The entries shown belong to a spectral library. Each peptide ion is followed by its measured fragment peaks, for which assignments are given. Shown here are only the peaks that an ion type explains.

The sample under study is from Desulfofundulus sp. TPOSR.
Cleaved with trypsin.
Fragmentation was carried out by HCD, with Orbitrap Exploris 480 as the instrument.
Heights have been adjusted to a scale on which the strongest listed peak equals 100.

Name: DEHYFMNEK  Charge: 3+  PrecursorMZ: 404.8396
102.056	11	E immonium
104.054	18	M immonium
110.072	14	H immonium
120.081	100	F immonium
129.103	22	y(1)-H2O
136.076	6	Y immonium
147.114	9	y(1)
258.147	8	y(2)-H2O
382.139	15	b(3)
390.199	21	y(3)
521.242	12	y(4)
545.201	10	b(4)
Match confidence: firm, 98%